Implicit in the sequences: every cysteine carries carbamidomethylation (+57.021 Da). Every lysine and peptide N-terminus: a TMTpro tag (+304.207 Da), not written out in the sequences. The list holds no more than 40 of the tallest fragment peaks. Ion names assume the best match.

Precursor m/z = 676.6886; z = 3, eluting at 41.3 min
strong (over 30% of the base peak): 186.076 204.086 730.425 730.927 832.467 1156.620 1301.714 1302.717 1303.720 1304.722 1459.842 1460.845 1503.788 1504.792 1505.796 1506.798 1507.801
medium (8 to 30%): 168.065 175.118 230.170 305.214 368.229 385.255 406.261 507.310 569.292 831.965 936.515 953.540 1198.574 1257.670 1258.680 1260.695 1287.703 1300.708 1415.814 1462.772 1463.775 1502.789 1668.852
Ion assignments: 175.118 y1 | 385.255 y3 | 953.540 y9 | 406.261 b1 | 507.310 b2 | 368.229 y3-NH3 | 936.515 y9-NH3 | 168.065 HexNAc-2H2O oxonium | 186.076 HexNAc-H2O oxonium | 204.086 HexNAc oxonium | 730.425 Y0(2+) | 831.965 Y1(2+) | 1459.842 Y0 | 569.292 internal PPTTAT | 305.214 intact tag | 730.927 Y0(2+) iso1 | 832.467 Y1(2+) iso1 | 1460.845 Y0 iso1
Proposed peptide: TTPPTTATPIR, carrying O-linked sugar of composition HexNAc2Hex1 (+568.212 Da) at an undetermined site (fairly confident, 90%)

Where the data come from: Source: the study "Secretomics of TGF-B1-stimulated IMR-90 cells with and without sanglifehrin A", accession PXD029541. Source species: Homo sapiens. Recorded for this sample: strain: IMR-90; material: lung fibroblast culture supernatant (secretome); method: TMT multiplexed, Orbitrap Fusion Lumos; extract: tryptic peptides. Protein digestion was performed with trypsin.